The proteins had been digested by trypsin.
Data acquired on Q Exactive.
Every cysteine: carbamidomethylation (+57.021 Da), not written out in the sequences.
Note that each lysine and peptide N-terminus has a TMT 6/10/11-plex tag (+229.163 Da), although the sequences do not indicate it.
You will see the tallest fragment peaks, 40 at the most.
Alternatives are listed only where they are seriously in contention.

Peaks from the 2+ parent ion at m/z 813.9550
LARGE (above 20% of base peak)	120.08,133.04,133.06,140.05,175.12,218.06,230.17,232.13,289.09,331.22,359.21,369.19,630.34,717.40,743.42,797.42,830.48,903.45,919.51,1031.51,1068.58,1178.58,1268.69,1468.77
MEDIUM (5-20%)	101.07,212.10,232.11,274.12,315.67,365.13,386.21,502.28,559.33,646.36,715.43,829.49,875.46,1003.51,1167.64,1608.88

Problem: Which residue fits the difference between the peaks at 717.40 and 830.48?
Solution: The interval measures 113.08 and matches leucine or isoleucine (L/I), residue mass 113.08.

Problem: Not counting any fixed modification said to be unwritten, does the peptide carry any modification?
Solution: No, there is none to report.

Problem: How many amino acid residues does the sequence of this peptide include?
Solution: It has 13 residues.

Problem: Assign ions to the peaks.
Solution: b6 830.48; b5 717.40; whole tag 230.17; y7 797.42; b1 359.21; y3-NH3 369.19; y10 1068.58; y12 1268.69; y1 175.12; a1 331.22; b4 646.36; y3 386.21; b3 559.33; y11 1167.64

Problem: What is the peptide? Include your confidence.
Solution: ETVSAIPNSLPNR, secure, 99%

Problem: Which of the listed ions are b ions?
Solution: b1, b3, b4, b5 and b6.

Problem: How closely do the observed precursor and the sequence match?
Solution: The error is +0.9 ppm relative to the theoretical m/z of 813.9543.

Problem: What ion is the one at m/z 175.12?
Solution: Peak m/z 175.12 -> y1: the last residue (R), charge 1+.

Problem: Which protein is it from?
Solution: C2H2-type domain-containing protein (NEMVEDRAFT_v1g124805, A7SNG4), residues 60 to 72.